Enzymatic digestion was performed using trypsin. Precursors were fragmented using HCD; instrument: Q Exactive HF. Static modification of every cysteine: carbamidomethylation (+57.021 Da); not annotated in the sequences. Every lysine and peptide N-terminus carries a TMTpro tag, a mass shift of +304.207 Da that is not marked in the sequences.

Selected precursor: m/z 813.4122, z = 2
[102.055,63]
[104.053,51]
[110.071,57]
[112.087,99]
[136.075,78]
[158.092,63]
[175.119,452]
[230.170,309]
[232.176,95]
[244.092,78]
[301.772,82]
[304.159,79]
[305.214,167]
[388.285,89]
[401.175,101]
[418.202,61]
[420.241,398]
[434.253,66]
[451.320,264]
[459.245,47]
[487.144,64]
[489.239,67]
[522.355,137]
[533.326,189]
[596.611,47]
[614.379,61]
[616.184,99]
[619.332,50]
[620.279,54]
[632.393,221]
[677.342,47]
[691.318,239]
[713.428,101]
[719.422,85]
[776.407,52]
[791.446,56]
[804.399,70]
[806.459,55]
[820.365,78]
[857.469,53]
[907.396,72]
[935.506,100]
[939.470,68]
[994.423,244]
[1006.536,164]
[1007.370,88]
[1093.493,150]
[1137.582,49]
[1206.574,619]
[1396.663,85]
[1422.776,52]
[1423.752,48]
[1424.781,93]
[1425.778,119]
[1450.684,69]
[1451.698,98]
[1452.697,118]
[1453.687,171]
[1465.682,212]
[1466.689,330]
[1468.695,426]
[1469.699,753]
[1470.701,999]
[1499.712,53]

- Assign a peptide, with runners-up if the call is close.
  DLVSSEAMANER
Certainty: very strong, 99%
Close rivals: -

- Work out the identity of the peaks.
  102.055  immonium E
104.053  immonium M
112.087  immonium R-NH3
158.092  y1-NH3
175.119  y1
304.159  y2
305.214  cleaved tag
401.175  y3-NH3
418.202  y3
420.241  b1
489.239  y4
533.326  b2
614.379  b3-H2O
620.279  y5
632.393  b3
691.318  y6
719.422  b4
804.399  parent-H2O^2
806.459  b5
820.365  y7
907.396  y8
935.506  b6
994.423  y9
1006.536  b7
1093.493  y10
1137.582  b8
1206.574  y11
1451.698  b11
1452.697  b11 13C